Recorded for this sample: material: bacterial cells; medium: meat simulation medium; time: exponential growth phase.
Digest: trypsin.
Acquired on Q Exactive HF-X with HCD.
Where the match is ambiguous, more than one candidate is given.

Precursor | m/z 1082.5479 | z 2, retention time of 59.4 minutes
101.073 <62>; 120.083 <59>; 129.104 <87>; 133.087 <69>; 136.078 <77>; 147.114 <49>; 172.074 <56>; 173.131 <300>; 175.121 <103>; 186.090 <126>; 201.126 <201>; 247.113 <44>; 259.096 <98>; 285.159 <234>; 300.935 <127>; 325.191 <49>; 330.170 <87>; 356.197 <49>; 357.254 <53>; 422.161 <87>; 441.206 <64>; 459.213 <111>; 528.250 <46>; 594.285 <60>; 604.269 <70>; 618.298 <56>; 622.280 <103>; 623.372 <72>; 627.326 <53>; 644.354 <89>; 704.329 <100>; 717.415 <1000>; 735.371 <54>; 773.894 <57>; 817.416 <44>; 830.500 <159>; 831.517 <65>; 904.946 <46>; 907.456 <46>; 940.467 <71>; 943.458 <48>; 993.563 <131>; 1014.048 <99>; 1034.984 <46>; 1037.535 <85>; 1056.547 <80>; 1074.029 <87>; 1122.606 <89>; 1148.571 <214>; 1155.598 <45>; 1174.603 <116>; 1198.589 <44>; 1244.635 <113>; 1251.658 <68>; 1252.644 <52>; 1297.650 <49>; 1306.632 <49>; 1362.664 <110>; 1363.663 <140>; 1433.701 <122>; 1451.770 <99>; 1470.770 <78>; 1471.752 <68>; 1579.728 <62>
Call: NGIAFDIAGMHAVEDYVVSR (confidence 99%)
Mods: none | Chemical formula: C95H146N26O30S | Intensity explained: 25% | Bond coverage: 11 of 19 | Order not fixed by the main ion series: N1-G2, F5-D6, G9-M10, E14-S19
Interpreted peaks: y1 at 175.121; y9 at 1037.535; y10 at 1174.603; y12 at 1362.664; y13 at 1433.701; y14²⁺ at 773.894; y16²⁺ at 904.946; y17²⁺ at 940.467; b2 at 172.074; b3 at 285.159; b4 at 356.197; b6 at 618.298; b12 at 1198.589; b13 at 1297.650; b18-NH3²⁺ at 943.458; precursor-NH3²⁺ at 1074.029; Imm-F at 120.083; Imm-Y at 136.078; y12 M+1 at 1363.663